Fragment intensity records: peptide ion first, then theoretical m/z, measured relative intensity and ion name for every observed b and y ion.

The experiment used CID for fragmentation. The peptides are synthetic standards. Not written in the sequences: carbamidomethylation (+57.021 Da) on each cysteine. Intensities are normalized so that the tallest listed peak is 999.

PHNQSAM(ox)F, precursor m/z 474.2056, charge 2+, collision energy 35
166.086: 170 [y1]
235.119: 120 [b2]
313.122: 490 [y2]
318.148: 60 [b6 2+]
349.162: 60 [b3]
384.159: 90 [y3]
391.666: 999 [b7 2+]
425.679: 30 [y7 2+]
564.253: 120 [b5]
599.249: 40 [y5]
635.290: 470 [b6]
713.292: 70 [y6]
782.325: 360 [b7]

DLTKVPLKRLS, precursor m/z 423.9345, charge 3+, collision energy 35
229.118: 50 [b2]
330.166: 10 [b3]
357.237: 50 [y6 2+]
375.235: 10 [y3]
406.771: 50 [y7 2+]
470.819: 60 [y8 2+]
503.330: 40 [y4]
521.343: 999 [y9 2+]
526.335: 30 [b9 2+]
557.329: 10 [b5]
577.885: 10 [y10 2+]
582.877: 20 [b10 2+]
713.467: 80 [y6]
812.535: 20 [y7]

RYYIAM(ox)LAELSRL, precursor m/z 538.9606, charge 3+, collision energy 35
288.203: 70 [y2]
344.703: 20 [y6 2+]
375.235: 110 [y3]
401.245: 30 [y7 2+]
407.699: 180 [b6 2+]
464.241: 130 [b7 2+]
474.763: 20 [y8 2+]
483.235: 50 [b3]
488.319: 100 [y4]
499.760: 390 [b8 2+]
510.281: 40 [y9 2+]
564.281: 100 [b9 2+]
617.362: 210 [y5]
620.823: 220 [b10 2+]
664.339: 100 [b11 2+]
667.356: 20 [b5]
688.399: 100 [y6]
742.390: 999 [b12 2+]
801.483: 30 [y7]
814.392: 40 [b6]
927.476: 30 [b7]
998.513: 10 [b8]

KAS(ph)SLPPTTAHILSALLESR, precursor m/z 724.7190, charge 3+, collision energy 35
227.589: 20 [b4 2+]
262.151: 160 [y2]
284.131: 10 [b5 2+]
344.703: 30 [y6 2+]
367.138: 30 [b3]
381.183: 30 [b7 2+]
388.219: 20 [y7 2+]
391.194: 120 [y3]
431.707: 10 [b8 2+]
444.761: 30 [y8 2+]
454.170: 70 [b4]
482.231: 130 [b9 2+]
501.303: 50 [y9 2+]
504.278: 170 [y4]
517.750: 40 [b10 2+]
567.254: 190 [b5]
569.833: 270 [y10 2+]
586.279: 739 [b11 2+]
605.351: 130 [y11 2+]
617.362: 240 [y5]
642.821: 529 [b12 2+]
655.875: 110 [y12 2+]
664.307: 160 [b6]
688.399: 280 [y6]
699.363: 300 [b13 2+]
706.399: 559 [y13 2+]
742.879: 100 [b14 2+]
754.925: 170 [y14 2+]
775.431: 539 [y7]
778.398: 80 [b15 2+]
803.452: 899 [y15 2+]
834.940: 150 [b16 2+]
859.994: 120 [y16 2+]
862.407: 40 [b8]
888.515: 999 [y8]
891.482: 230 [b17 2+]
903.510: 260 [y17 2+]
956.003: 160 [b18 2+]
963.455: 30 [b9]
987.009: 210 [y18 2+]
999.519: 80 [b19 2+]
1001.599: 350 [y9]
1022.527: 80 [y19 2+]
1034.492: 160 [b10]
1138.658: 70 [y10]
1171.551: 20 [b11]
1209.695: 20 [y11]
1284.635: 20 [b12]
1310.743: 20 [y12]
1411.790: 10 [y13]
1508.843: 20 [y14]

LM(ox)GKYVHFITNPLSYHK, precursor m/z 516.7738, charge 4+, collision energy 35
261.127: 10 [b2]
284.172: 10 [y2]
372.706: 70 [y6 2+]
423.221: 50 [b7 2+]
429.727: 20 [y7 2+]
440.897: 30 [b11 3+]
446.243: 10 [b4]
447.235: 40 [y3]
452.907: 20 [y11 3+]
473.248: 40 [b12 3+]
480.251: 20 [y8 2+]
485.930: 10 [y12 3+]
496.755: 60 [b8 2+]
510.943: 10 [b13 3+]
534.267: 430 [y4]
536.793: 30 [y9 2+]
539.953: 30 [b14 3+]
553.297: 20 [b9 2+]
594.308: 20 [b15 3+]
601.990: 140 [y15 3+]
603.821: 30 [b10 2+]
610.327: 60 [y10 2+]
639.994: 30 [b16 3+]
647.351: 40 [y5]
651.001: 50 [y16 3+]
660.842: 999 [b11 2+]
678.857: 10 [y11 2+]
709.368: 20 [b12 2+]
744.404: 20 [y6]

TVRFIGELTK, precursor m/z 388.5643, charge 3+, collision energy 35
147.113: 10 [y1]
201.123: 80 [b2]
248.160: 20 [y2]
274.158: 50 [y5 2+]
309.192: 120 [b5 2+]
330.700: 20 [y6 2+]
337.703: 10 [b6 2+]
357.224: 10 [b3]
361.245: 110 [y3]
402.224: 20 [b7 2+]
482.285: 999 [y8 2+]
490.287: 60 [y4]
504.293: 50 [b4]
509.290: 10 [b9 2+]
531.819: 240 [y9 2+]
547.309: 519 [y5]
617.377: 50 [b5]
674.398: 10 [b6]

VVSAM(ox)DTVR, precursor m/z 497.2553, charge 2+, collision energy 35
175.119: 10 [y1]
199.144: 220 [b2]
286.176: 20 [b3]
375.235: 10 [y3]
398.187: 210 [y7 2+]
447.721: 60 [y8 2+]
490.262: 30 [y4]
619.276: 10 [b6]
637.297: 70 [y5]
708.334: 60 [y6]
795.367: 999 [y7]
819.392: 20 [b8]
894.435: 10 [y8]

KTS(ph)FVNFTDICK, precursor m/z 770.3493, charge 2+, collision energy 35
230.150: 80 [b2]
307.143: 400 [y2]
379.168: 10 [b6 2+]
397.148: 40 [b3]
420.228: 669 [y3]
449.210: 30 [y7 2+]
498.745: 20 [y8 2+]
503.226: 10 [b8 2+]
535.254: 260 [y4]
544.217: 160 [b4]
560.739: 50 [b9 2+]
572.279: 50 [y9 2+]
617.281: 50 [b10 2+]
636.302: 539 [y5]
643.285: 310 [b5]
655.778: 50 [y10 2+]
697.297: 130 [b11 2+]
706.302: 150 [y11 2+]
757.328: 180 [b6]
783.371: 360 [y6]
897.413: 999 [y7]
904.396: 160 [b7]
996.482: 509 [y8]
1005.444: 150 [b8]
1120.471: 490 [b9]
1143.550: 919 [y9]
1233.555: 240 [b10]
1310.549: 270 [y10]
1393.586: 150 [b11]
1411.596: 160 [y11]

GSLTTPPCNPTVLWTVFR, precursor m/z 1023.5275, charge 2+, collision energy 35
460.240: 20 [b5]
522.303: 30 [y4]
708.383: 40 [y5]
793.911: 999 [y13 2+]
821.467: 70 [y6]
844.435: 90 [y14 2+]
928.419: 20 [b9]
1118.636: 60 [y9]
1225.588: 30 [b12]
1232.679: 10 [y10]
1338.672: 20 [b13]
1489.762: 30 [y12]
1524.752: 20 [b14]
1586.815: 260 [y13]

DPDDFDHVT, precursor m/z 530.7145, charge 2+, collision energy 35
213.087: 90 [b2]
219.134: 40 [y2]
328.114: 140 [b3]
356.193: 60 [y3]
367.161: 20 [y6 2+]
421.651: 380 [b7 2+]
424.675: 50 [y7 2+]
443.141: 240 [b4]
471.220: 999 [y4]
473.201: 310 [y8 2+]
590.209: 110 [b5]
618.288: 260 [y5]
705.236: 70 [b6]
733.315: 230 [y6]
842.295: 300 [b7]
848.342: 280 [y7]
941.364: 180 [b8]

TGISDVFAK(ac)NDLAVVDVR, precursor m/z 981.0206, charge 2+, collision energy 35
274.187: 90 [y2]
359.193: 30 [b4]
389.214: 500 [y3]
474.219: 50 [b5]
488.283: 599 [y4]
538.275: 10 [b10 2+]
573.288: 150 [b6]
585.828: 50 [y10 2+]
587.351: 559 [y5]
621.346: 20 [y11 2+]
658.388: 569 [y6]
694.880: 10 [y12 2+]
720.356: 120 [b7]
744.414: 20 [y13 2+]
771.472: 260 [y7]
786.917: 20 [b15 2+]
791.393: 140 [b8]
801.928: 20 [y14 2+]
844.430: 30 [b16 2+]
845.444: 90 [y15 2+]
886.499: 310 [y8]
901.986: 40 [y16 2+]
930.497: 10 [y17 2+]
961.499: 260 [b9]
1000.542: 929 [y9]
1075.542: 110 [b10]
1170.648: 729 [y10]
1190.569: 180 [b11]
1241.685: 909 [y11]
1303.653: 250 [b12]
1374.690: 370 [b13]
1388.753: 999 [y12]
1473.758: 639 [b14]
1487.822: 170 [y13]
1572.827: 599 [b15]
1602.849: 60 [y14]
1687.854: 200 [b16]
1689.881: 40 [y15]
1786.922: 130 [b17]

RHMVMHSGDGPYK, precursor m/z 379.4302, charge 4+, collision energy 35
147.113: 260 [y1]
155.592: 30 [y2 2+]
175.430: 40 [b4 3+]
204.118: 70 [y3 2+]
213.108: 90 [b3 2+]
219.110: 10 [b5 3+]
232.629: 40 [y4 2+]
262.642: 80 [b4 2+]
264.797: 140 [b6 3+]
287.468: 40 [y8 3+]
290.142: 20 [y5 2+]
294.167: 619 [b2]
310.176: 70 [y2]
312.815: 130 [b8 3+]
318.653: 30 [y6 2+]
328.162: 40 [b5 2+]
331.148: 40 [y9 3+]
351.157: 539 [b9 3+]
362.169: 380 [y7 2+]
364.171: 230 [y10 3+]
370.164: 659 [b10 3+]
396.691: 330 [b6 2+]
402.515: 150 [b11 3+]
407.229: 90 [y3]
407.851: 250 [y11 3+]
425.208: 120 [b3]
430.698: 90 [y8 2+]
440.207: 30 [b7 2+]
453.538: 70 [y12 3+]
456.869: 80 [b12 3+]
464.250: 390 [y4]
468.718: 80 [b8 2+]
496.219: 270 [y9 2+]
524.276: 70 [b4]
526.232: 50 [b9 2+]
545.753: 999 [y10 2+]
554.742: 949 [b10 2+]
579.277: 150 [y5]
603.269: 80 [b11 2+]
611.273: 130 [y11 2+]
636.299: 120 [y6]
655.317: 170 [b5]
723.331: 70 [y7]
860.390: 20 [y8]

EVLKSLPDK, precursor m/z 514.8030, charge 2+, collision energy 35
147.113: 40 [y1]
229.118: 150 [b2]
235.652: 20 [b4 2+]
262.140: 90 [y2]
280.158: 20 [y5 2+]
335.710: 20 [b6 2+]
342.202: 80 [b3]
344.205: 60 [y6 2+]
359.193: 519 [y3]
384.237: 20 [b7 2+]
400.747: 350 [y7 2+]
441.750: 60 [b8 2+]
450.282: 250 [y8 2+]
470.297: 110 [b4]
472.277: 250 [y4]
557.329: 30 [b5]
559.309: 639 [y5]
670.413: 490 [b6]
687.404: 999 [y6]
767.466: 30 [b7]
800.488: 420 [y7]
882.493: 240 [b8]

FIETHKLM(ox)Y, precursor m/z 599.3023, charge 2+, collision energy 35
182.081: 23 [y1]
261.160: 448 [b2]
329.117: 195 [y2]
354.181: 69 [y5 2+]
378.706: 69 [b6 2+]
390.202: 161 [b3]
404.705: 103 [y6 2+]
435.248: 46 [b7 2+]
442.201: 103 [y3]
469.226: 528 [y7 2+]
491.250: 115 [b4]
508.765: 723 [b8 2+]
525.768: 356 [y8 2+]
570.296: 436 [y4]
628.309: 138 [b5]
707.354: 539 [y5]
756.404: 287 [b6]
808.402: 712 [y6]
869.488: 287 [b7]
937.445: 999 [y7]
1016.523: 23 [b8]